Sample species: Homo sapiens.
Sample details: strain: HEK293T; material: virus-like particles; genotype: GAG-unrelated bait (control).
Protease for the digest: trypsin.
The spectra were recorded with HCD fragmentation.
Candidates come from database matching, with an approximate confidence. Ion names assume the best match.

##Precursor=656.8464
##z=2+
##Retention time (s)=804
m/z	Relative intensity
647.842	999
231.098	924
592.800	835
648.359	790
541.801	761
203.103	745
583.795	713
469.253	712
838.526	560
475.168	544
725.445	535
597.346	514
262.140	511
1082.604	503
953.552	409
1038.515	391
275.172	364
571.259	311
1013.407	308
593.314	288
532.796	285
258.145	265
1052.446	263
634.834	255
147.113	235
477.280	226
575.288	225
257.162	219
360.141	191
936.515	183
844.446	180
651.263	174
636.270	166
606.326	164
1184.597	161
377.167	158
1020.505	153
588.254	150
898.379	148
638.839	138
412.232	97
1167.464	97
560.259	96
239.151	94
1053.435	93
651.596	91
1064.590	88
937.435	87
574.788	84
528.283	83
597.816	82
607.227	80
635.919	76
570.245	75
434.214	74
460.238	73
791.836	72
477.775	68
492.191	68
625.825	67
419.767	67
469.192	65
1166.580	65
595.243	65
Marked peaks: y(1)+ (147.11) | y(2)+ (275.17) | y(3)+ (412.23) | y(4)+ (469.25) | y(5)+ (597.35) | y(6)+ (725.45) | y(7)+ (838.53) | y(7)++ (419.77) | y(8)+ (953.55) | y(8)++ (477.28) | y(9)+ (1082.60) | y(9)++ (541.80) | y(10)++ (606.33) | b(2)+ (231.10) | b(3)+ (360.14) | b(4)+ (475.17) | b(5)+ (588.25) | b(7)+ (844.45) | b(9)+ (1038.52) | b(10)+ (1166.58) | b(10)++ (583.80) | y(2)-H2O+ (257.16) | y(2)-NH3+ (258.15) | y(9)-H2O+ (1064.59) | y(9)-H2O++ (532.80) | y(10)-NH3++ (597.82) | b(5)-H2O+ (570.25) | b(9)-H2O+ (1020.51) | b(10)-H2O++ (574.79) | b(10)-NH3++ (575.29) | a(2)+ (203.10) | a(5)+ (560.26) | precursor-H2O++ (647.84)
Possible sequences:
1) TEEDLKKGHQK, probability 0.99
Calculated monoisotopic mass: 1311.6783 Da
Share of listed intensity explained: 66%
From protein: Tumor susceptibility gene 101 protein (TSG101, Q99816)
Species: Homo sapiens
Neutral mass: 1311.678 Da
Order not shown by the fragments: none